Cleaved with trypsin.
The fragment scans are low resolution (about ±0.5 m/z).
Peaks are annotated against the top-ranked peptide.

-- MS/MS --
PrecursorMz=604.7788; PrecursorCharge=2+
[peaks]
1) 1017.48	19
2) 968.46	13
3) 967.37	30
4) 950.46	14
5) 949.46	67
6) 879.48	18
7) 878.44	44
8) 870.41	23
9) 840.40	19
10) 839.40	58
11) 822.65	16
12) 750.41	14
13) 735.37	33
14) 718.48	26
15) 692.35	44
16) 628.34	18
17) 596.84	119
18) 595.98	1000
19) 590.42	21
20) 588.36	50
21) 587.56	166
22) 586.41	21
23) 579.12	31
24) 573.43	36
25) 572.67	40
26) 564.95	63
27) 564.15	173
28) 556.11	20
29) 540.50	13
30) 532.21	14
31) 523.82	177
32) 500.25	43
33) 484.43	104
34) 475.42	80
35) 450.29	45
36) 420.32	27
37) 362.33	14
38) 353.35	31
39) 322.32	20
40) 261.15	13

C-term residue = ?
Arginine, R.

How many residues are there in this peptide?
It has 9 residues.

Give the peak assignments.
322.32 -> y2; 353.35 -> b3-NH3; 420.32 -> y6++; 450.29 -> y3; 484.43 -> y7++; 500.25 -> b4-NH3; 564.15 -> y4; 564.95 -> y4 isotope; 595.98 -> prec-H2O++; 628.34 -> b5-NH3; 692.35 -> y5; 839.40 -> y6; 840.40 -> y6 isotope; 870.41 -> b7-NH3; 949.46 -> y7-H2O; 967.37 -> y7; 968.46 -> y7 isotope; 1017.48 -> b8-NH3

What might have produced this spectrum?
QIQM[+15.9949]QNQM[+15.9949]R
Chance of being right: 0.99
Could also be: -

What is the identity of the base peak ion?
The peak at m/z 595.98 is the ion prec-H2O++, which here means the whole peptide after loss of water.